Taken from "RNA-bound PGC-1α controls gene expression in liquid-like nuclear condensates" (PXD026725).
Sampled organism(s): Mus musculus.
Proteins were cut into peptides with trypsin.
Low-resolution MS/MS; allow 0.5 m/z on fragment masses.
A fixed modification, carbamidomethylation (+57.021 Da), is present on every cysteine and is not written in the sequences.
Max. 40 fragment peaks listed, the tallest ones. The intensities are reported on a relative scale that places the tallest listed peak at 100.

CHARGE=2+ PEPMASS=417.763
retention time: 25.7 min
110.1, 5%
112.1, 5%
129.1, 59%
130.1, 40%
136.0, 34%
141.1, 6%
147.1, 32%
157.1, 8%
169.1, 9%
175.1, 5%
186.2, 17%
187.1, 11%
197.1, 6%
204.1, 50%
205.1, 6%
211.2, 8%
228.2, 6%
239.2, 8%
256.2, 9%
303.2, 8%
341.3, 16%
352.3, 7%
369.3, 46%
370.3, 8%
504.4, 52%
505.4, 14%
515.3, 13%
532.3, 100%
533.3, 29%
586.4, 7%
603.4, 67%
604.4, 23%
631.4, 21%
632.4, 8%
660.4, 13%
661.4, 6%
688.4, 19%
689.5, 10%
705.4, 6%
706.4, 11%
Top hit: RVIYVGK, probability 99%
Explained intensity: 63%; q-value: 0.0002; Species: Mus musculus
Annotated peaks: 532.3 b4; 129.1 a1; 204.1 y2; 369.3 b3; 136.0 Imm-Y; 147.1 y1; 533.3 b4 M+1; 631.4 b5; 688.4 b6; 186.2 y2-H2O; 341.3 a3; 515.3 b4-NH3; 660.4 a6 or y6-H2O; 689.5 b6 M+1; 256.2 b2; 632.4 b5 M+1; 370.3 b3 M+1; 303.2 y3; 239.2 b2-NH3; 352.3 b3-NH3; 228.2 a2